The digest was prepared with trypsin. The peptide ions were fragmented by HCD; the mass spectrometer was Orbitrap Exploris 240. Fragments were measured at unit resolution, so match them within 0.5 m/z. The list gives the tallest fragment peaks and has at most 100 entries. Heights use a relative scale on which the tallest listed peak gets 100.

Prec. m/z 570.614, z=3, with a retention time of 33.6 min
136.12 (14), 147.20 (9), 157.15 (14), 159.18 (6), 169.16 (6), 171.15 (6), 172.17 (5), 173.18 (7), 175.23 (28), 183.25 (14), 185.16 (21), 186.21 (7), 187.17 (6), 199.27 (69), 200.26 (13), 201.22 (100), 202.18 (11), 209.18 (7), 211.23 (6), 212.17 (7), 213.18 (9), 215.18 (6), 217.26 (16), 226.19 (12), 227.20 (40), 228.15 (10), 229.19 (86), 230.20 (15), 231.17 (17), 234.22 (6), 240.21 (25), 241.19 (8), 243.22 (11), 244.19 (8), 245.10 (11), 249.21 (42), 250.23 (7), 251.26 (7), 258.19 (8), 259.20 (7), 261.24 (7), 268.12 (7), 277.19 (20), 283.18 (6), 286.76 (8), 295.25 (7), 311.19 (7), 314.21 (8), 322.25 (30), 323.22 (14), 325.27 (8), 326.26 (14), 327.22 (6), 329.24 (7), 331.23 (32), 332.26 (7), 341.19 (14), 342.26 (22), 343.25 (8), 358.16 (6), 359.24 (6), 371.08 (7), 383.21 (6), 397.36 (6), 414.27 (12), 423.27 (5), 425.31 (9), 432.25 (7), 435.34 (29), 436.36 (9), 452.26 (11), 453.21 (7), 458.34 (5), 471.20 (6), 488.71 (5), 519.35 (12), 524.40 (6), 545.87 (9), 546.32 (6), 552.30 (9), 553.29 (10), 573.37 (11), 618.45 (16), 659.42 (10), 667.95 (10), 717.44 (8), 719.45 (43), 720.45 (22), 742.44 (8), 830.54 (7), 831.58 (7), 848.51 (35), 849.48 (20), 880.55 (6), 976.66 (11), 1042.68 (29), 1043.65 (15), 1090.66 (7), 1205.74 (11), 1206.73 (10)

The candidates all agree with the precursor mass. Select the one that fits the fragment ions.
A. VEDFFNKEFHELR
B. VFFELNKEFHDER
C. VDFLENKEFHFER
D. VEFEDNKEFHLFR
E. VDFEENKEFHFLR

Best fit: D
How many b and y ions match? 6 for A, 1 for B, 8 for C, 13 for D and 10 for E.

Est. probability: 99%
Annotated peaks:
- y1, 175.23
- y2, 322.25
- y3, 435.34
- y4^2, 286.76
- y5, 719.45
- y6, 848.51
- y7, 976.66
- y7^3, 326.26
- y8, 1090.66
- y8^2, 545.87
- y9, 1205.74
- y10^2, 667.95
- b2, 229.19
- y1-H2O, 157.15
- b2-H2O, 211.23
- a2, 201.22
- y3 M+1, 436.36
- y5 M+1, 720.45
- y6 M+1, 849.48
- y9 M+1, 1206.73